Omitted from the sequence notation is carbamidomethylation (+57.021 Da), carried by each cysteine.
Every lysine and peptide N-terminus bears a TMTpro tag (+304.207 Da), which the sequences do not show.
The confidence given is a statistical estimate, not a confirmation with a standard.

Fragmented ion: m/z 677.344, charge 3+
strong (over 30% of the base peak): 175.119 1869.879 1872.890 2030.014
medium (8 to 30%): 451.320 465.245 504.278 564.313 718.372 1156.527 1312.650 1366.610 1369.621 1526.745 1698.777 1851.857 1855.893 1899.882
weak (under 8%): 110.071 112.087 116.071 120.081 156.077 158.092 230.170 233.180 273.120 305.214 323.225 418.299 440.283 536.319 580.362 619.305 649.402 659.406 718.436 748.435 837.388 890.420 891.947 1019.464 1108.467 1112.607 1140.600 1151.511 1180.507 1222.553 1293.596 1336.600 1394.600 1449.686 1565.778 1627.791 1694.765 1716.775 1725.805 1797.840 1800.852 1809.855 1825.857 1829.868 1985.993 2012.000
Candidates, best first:
1. CVIALQEGDVDTLDR and a sodium ion in place of a proton (+21.982 Da), position not fixed by the fragments (90%)
From protein: Catenin alpha-2 (Ctnna2, A0ABK0LFY4); Position in protein: 537-551; Organism: Rattus norvegicus; Measured neutral mass: 2029.010 Da
Explained peaks:
- 175.119: y1+ +R
- 504.278: y4+ +TLD
- 619.305: y5+ +D
- 718.372: y6+ +V
- 890.420: y8+ +GD
- 1565.778: y14+
- 465.245: b1+ +C
- 564.313: b2+ +V
- 748.435: b4+ +IA
- 1140.600: b7+ +LQE(na)
- 1312.650: b9+ +GD
- 1526.745: b11+ +VD
- 1627.791: b12+ +T
- 1855.893: b14+ +LD
- 158.092: y1-NH3+
- 273.120: y2-NH3+
- 1336.600: y12-NH3+
- 1449.686: y13-NH3+
- 536.319: a2+
- 649.402: a3+
- 1112.607: a7+
- 2030.014: prec+
- 112.087: imm. R-NH3
- 305.214: cleaved tag

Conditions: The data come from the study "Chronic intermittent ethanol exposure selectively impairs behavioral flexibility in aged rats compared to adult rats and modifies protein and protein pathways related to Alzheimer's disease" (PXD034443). Source species: Rattus norvegicus. Experimental condition: material: hippocampus; time: aged (70 weeks old at start); tmt mix: ethanol gavage and water gavage rats; fraction: 16. The proteins were cleaved with trypsin. Mass spectrometer used: Q Exactive HF.